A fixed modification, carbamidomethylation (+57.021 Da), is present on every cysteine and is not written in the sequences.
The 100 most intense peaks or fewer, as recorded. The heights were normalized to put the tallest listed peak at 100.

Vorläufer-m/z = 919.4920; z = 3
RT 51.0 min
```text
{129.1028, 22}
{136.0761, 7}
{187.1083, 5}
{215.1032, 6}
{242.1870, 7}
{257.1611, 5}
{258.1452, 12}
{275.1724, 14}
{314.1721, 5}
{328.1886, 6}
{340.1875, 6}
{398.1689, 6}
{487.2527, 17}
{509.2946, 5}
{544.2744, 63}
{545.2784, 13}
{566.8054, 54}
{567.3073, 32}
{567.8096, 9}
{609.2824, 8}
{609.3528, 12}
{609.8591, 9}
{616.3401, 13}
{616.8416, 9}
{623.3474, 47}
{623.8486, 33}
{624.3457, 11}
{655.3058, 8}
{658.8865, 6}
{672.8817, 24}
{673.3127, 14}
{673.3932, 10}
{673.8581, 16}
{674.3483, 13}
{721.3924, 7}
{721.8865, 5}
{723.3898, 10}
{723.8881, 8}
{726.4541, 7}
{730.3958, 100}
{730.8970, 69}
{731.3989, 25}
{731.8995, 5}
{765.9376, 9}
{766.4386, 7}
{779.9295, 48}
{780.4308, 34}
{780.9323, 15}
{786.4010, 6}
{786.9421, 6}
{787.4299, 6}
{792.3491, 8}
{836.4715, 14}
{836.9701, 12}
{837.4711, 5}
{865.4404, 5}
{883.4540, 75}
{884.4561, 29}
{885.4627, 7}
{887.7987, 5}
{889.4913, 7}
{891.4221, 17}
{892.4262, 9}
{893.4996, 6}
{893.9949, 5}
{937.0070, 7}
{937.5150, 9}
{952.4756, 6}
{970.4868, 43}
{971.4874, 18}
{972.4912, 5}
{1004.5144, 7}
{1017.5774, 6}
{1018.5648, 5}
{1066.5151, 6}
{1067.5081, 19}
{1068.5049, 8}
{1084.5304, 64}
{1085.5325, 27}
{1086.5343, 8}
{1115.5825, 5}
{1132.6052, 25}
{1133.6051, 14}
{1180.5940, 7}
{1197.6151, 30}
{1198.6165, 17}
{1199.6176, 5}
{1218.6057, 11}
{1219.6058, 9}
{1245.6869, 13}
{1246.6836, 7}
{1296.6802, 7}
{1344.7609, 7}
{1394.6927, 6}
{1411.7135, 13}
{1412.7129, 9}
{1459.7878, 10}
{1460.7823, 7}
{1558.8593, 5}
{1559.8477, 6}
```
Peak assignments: 275.1724 = y2 | 487.2527 = y4 | 544.2744 = y5 | 673.3127 = y6 | 786.4010 = y7 | 883.4540 = y8 | 970.4868 = y9 | 1084.5304 = y10 | 1197.6151 = y11 | 1296.6802 = y12 | 1411.7135 = y13 | 242.1870 = b2 | 1018.5648 = b9 | 1559.8477 = b14 | 129.1028 = y1-H2O | 257.1611 = y2-H2O | 258.1452 = y2-NH3 | 655.3058 = y6-H2O | 865.4404 = y8-H2O | 952.4756 = y9-H2O | 1066.5151 = y10-H2O | 1067.5081 = y10-NH3 | 1180.5940 = y11-NH3 | 1394.6927 = y13-NH3 | 1115.5825 = b10-H2O | 314.1721 = int(VDV) | 328.1886 = int(DIV) | 340.1875 = int(PLE) | 398.1689 = int(GPDQ) | 136.0761 = Y immonium | 545.2784 = y5 isotope | 884.4561 = y8 isotope | 885.4627 = y8 2nd isotope | 971.4874 = y9 isotope | 972.4912 = y9 2nd isotope | 1068.5049 = y10-NH3 isotope | 1085.5325 = y10 isotope | 1086.5343 = y10 2nd isotope | 1198.6165 = y11 isotope | 1199.6176 = y11 2nd isotope | 1412.7129 = y13 isotope
Best hit: IKVTK[Acetyl]DGYADIVDVLNSPLEGPDQK
ID confidence: moderate, 75%
Could also be: [Acetyl]-IKVTKDGYADIVDVLNSPLEGPDQK, very low, 15%
Neutral mass: 2755.454 Da

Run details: The sample analysed here came from Homo sapiens. Digested with trypsin. Fragmentation method: HCD.